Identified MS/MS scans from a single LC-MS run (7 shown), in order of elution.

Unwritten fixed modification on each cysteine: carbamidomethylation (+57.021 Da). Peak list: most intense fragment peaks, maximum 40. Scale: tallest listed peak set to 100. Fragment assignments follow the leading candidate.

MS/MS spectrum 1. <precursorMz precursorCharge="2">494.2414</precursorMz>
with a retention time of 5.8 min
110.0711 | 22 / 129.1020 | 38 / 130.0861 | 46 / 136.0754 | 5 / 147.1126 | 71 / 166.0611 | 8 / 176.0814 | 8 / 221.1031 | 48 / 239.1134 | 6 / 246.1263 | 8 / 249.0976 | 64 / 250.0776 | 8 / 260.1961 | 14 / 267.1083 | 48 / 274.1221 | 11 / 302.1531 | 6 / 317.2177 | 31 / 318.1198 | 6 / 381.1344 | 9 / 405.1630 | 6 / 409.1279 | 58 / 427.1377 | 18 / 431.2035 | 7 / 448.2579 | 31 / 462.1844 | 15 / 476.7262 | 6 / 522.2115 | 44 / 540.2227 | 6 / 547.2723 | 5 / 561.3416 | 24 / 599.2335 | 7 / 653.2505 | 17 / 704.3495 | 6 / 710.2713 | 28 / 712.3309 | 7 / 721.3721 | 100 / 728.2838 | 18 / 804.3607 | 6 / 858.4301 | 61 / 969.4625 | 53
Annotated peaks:
147.1126,y(1)
260.1961,y(2)
317.2177,y(3)
448.2579,y(4)
561.3416,y(5)
721.3721,y(6)
858.4301,y(7)
267.1083,b(2)
427.1377,b(3)
540.2227,b(4)
728.2838,b(6)
129.1020,y(1)-18
130.0861,y(1)-17
704.3495,y(6)-17
249.0976,b(2)-18
409.1279,b(3)-18
522.2115,b(4)-18
653.2505,b(5)-18
710.2713,b(6)-18
239.1134,a(2)
246.1263,int CL-28
274.1221,int CL
302.1531,int LMG
405.1630,int CLM
462.1844,int CLMG
110.0711,H immonium
Ranking:
1) EHCLMGIK (confidence 0.99)
Mods: only the fixed ones
Order not fixed by the main ion series: none

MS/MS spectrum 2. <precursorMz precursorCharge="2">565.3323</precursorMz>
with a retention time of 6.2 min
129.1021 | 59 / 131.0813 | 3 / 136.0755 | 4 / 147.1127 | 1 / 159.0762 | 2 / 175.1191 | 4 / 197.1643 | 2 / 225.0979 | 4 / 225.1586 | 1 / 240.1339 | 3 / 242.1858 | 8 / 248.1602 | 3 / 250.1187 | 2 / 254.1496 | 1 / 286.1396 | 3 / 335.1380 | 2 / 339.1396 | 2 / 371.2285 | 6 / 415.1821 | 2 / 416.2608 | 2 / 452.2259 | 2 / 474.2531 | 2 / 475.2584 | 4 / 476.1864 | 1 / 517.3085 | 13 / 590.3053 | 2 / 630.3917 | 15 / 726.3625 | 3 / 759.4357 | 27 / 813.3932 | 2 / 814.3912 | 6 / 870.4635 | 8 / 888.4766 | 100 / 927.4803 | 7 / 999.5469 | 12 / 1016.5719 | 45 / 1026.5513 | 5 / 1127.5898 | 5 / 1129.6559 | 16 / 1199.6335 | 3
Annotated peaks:
175.1191,y(1)
416.2608,y(3)
517.3085,y(4)
630.3917,y(5)
759.4357,y(6)
888.4766,y(7)
1016.5719,y(8)
242.1858,b(2)
371.2285,b(3)
870.4635,y(7)-18
999.5469,y(8)-17
225.1586,b(2)-17
1129.6559,precursor
Ranking:
1) IKEEITQLR (confidence 0.99)
Mods: none
Order not fixed by the main ion series: Q7-L8

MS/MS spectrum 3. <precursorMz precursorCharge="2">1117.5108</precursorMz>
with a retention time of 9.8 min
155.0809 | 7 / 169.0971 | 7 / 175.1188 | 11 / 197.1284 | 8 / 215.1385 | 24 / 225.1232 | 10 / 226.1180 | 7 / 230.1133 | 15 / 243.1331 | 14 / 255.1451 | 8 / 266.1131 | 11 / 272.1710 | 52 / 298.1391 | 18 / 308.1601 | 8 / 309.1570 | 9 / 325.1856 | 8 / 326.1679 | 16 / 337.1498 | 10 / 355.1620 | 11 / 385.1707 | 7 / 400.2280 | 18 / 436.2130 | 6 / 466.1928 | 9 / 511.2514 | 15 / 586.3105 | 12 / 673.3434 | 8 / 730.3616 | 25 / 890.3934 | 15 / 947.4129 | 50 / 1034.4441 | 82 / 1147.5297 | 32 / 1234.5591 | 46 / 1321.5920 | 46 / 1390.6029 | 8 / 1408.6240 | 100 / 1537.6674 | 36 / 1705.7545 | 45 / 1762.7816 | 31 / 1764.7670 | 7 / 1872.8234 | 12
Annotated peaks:
175.1188,y(1)
272.1710,y(2)
400.2280,y(3)
586.3105,y(4)
673.3434,y(5)
730.3616,y(6)
890.3934,y(7)
947.4129,y(8)
1034.4441,y(9)
1147.5297,y(10)
1234.5591,y(11)
1321.5920,y(12)
1408.6240,y(13)
1537.6674,y(14)
1705.7545,y(16)
1762.7816,y(17)
243.1331,b(2)
255.1451,y(2)-17
1390.6029,y(13)-18
1872.8234,y(18)-18
225.1232,b(2)-18
326.1679,b(3)-18
511.2514,b(5)-18
215.1385,a(2)
155.0809,int GP
169.0971,int PA
226.1180,int QP
230.1133,int TQ
298.1391,int PAE
355.1620,int GPAE
385.1707,int PAES
Ranking:
1) ELTQGPAESSSLSGCGSWQPR (confidence 0.99)
Mods: only the fixed ones
Order not fixed by the main ion series: E1-L2, T3-Q4, P6-A7

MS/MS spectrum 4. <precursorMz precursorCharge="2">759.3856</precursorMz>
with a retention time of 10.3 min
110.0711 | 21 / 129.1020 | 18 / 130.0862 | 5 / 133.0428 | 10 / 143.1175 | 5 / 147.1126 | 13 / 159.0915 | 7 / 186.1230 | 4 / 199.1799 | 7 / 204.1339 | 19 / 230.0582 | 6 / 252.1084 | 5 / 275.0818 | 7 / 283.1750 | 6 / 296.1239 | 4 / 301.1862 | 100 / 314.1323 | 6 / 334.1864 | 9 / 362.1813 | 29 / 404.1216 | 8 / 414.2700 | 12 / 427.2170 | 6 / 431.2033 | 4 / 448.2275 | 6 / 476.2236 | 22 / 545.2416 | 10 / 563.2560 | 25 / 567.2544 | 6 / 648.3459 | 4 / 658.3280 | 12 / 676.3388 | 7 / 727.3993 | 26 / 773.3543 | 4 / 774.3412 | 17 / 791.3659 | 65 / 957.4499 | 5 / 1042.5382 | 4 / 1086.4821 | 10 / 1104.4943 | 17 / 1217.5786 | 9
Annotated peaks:
147.1126,y(1)
204.1339,y(2)
301.1862,y(3)
414.2700,y(4)
727.3993,y(7)
1042.5382,y(10)
362.1813,b(3)
476.2236,b(4)
563.2560,b(5)
676.3388,b(6)
791.3659,b(7)
1104.4943,b(10)
1217.5786,b(11)
129.1020,y(1)-18
130.0862,y(1)-17
186.1230,y(2)-18
283.1750,y(3)-18
545.2416,b(5)-18
658.3280,b(6)-18
773.3543,b(7)-18
774.3412,b(7)-17
1086.4821,b(10)-18
334.1864,a(3)
448.2275,a(4)
648.3459,a(6)
252.1084,int HN
296.1239,int PSE-18
314.1323,int PSE
427.2170,int PSEL
110.0711,H immonium
Ranking:
1) (pyro)-QLHNSLDPSELPGK (confidence 0.99)
Mods: cyclisation to pyroglutamate on the N-terminus
Order not fixed by the main ion series: Q1-H3, P8-E10

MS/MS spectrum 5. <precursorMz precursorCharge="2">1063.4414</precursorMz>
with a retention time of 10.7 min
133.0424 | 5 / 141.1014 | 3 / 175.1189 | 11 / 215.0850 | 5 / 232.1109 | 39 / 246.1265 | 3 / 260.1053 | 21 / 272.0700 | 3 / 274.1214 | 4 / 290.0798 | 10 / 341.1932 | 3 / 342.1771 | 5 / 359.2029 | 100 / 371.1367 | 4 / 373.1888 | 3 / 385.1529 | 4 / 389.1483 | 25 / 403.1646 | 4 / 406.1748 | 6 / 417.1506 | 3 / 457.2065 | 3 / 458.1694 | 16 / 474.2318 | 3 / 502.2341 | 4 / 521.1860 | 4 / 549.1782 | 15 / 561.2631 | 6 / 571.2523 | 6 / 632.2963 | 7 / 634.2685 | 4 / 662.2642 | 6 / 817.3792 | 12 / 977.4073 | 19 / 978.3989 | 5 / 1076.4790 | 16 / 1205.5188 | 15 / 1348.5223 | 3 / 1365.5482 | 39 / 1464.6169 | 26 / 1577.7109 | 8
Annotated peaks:
175.1189,y(1)
359.2029,y(3)
474.2318,y(4)
561.2631,y(5)
632.2963,y(6)
817.3792,y(8)
977.4073,y(9)
1076.4790,y(10)
1205.5188,y(11)
1365.5482,y(12)
1464.6169,y(13)
1577.7109,y(14)
260.1053,b(2)
389.1483,b(3)
549.1782,b(4)
662.2642,b(5)
341.1932,y(3)-18
342.1771,y(3)-17
457.2065,y(4)-17
371.1367,b(3)-18
1348.5223,b(11)-18
133.0424,a(1)
232.1109,a(2)
521.1860,a(4)
634.2685,a(5)
246.1265,int CI-28
272.0700,int EC-18
274.1214,int CI
290.0798,int EC
373.1888,int CIV
385.1529,int ECI-18
403.1646,int ECI
502.2341,int VECI
Ranking:
1) CVECIVCEVCGQASDPSR (confidence 0.99)
Mods: only the fixed ones
Order not fixed by the main ion series: C1-V2, G11-Q12, P16-S17

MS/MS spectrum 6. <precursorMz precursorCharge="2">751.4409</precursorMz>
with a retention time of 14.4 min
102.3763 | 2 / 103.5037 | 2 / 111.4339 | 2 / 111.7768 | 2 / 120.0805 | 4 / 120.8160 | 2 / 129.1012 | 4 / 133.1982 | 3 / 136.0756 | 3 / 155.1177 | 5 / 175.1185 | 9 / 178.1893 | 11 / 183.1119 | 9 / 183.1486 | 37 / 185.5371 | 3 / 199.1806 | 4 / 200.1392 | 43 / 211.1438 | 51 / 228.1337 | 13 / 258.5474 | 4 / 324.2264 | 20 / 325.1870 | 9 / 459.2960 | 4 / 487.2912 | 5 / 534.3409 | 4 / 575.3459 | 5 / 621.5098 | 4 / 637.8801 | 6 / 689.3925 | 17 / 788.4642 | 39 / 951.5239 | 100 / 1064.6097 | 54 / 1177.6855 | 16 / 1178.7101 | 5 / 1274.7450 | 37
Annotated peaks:
175.1185,y(1)
575.3459,y(5)
689.3925,y(6)
788.4642,y(7)
951.5239,y(8)
1064.6097,y(9)
1177.6855,y(10)
1274.7450,y(11)
637.8801,y(11)(2+)
228.1337,b(2)
325.1870,b(3)
200.1392,a(2)
183.1486,int LP-28
211.1438,int LP
324.2264,int LPL
487.2912,int PLIY
136.0756,Y immonium
Ranking:
1) NLPLIYVNTSVIR (confidence 0.99)
Mods: none
Order not fixed by the main ion series: N1-L2, T9-I12

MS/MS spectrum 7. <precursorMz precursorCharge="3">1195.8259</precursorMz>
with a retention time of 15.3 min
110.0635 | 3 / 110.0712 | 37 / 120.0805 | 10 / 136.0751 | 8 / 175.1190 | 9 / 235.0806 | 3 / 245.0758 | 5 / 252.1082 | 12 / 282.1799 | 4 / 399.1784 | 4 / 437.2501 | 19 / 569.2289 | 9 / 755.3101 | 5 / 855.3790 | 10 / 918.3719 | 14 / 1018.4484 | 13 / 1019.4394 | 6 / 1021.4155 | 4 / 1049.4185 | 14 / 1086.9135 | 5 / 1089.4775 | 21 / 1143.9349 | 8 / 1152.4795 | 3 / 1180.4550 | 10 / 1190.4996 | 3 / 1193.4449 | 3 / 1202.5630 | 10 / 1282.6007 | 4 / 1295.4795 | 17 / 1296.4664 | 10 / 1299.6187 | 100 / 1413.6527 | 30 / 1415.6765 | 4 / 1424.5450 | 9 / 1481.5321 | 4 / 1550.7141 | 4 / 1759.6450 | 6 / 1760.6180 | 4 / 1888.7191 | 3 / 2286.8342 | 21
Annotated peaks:
175.1190,y(1)
437.2501,y(3)
855.3790,y(7)
1018.4484,y(8)
1089.4775,y(9)
1202.5630,y(10)
1299.6187,y(11)
1413.6527,y(12)
1550.7141,y(13)
569.2289,b(5)
755.3101,b(6)
918.3719,b(7)
1049.4185,b(8)
1180.4550,b(9)
1295.4795,b(10)
1424.5450,b(11)
1481.5321,b(12)
1759.6450,b(14)
1086.9135,b(17)(2+)
2286.8342,b(18)
1143.9349,b(18)(2+)
1282.6007,y(11)-17
1021.4155,a(8)
245.0758,int DE
252.1082,int HN
282.1799,int PLA
399.1784,int FHN
110.0712,H immonium
120.0805,F immonium
136.0751,Y immonium
Ranking:
1) (pyro)-QADRDWYMMDEGYDEFHNPLAYSSEDYVR (confidence 0.99)
Mods: cyclisation to pyroglutamate on the N-terminus
Order not fixed by the main ion series: Q1-D5, Y13-D14, E15-F16, S23-D26, Y27-V28

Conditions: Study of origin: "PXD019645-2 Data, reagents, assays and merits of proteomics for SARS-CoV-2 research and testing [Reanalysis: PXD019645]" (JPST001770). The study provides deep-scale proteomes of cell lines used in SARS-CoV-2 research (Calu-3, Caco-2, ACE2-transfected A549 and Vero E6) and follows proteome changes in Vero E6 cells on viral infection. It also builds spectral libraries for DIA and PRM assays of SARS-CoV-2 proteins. Digested with trypsin. Mass spectrometer: Orbitrap Fusion Lumos.